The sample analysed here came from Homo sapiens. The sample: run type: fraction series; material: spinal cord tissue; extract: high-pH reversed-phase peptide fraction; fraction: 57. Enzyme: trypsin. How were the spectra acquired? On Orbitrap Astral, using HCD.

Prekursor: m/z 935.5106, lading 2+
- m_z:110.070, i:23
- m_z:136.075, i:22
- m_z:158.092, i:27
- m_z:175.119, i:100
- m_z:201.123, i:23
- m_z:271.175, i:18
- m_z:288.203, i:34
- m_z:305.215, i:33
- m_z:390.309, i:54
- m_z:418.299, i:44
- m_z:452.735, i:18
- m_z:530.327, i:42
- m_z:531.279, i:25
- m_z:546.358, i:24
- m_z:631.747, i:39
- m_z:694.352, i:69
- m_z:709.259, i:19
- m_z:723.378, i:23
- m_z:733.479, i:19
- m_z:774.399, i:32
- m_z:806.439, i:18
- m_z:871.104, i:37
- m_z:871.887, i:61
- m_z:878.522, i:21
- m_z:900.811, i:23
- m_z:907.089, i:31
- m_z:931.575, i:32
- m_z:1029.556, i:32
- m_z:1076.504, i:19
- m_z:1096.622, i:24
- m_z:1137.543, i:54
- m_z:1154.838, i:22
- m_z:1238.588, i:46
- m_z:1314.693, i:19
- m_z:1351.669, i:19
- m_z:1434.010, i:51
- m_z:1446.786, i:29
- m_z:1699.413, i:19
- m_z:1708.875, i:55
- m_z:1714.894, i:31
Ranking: {"(tmtpro)-TILTYAEEDLELR": 0.98}
Mods: a TMTpro tag on the N-terminus | Bonds covered: 7 of 12 | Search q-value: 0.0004 | Stretches of unproven order: T1-I2, Y5-E7, E8-D9, L10-E11
Peaks accounted for: y1 at 175.12 | y2 at 288.20 | y4 at 530.33 | y6 at 774.40 | y9 at 1137.54 | y10 at 1238.59 | y11 at 1351.67 | b4 at 733.48 | b7 at 1096.62 | y1-NH3 at 158.09 | y2-NH3 at 271.18 | immonium Y at 136.08 | whole tag at 305.22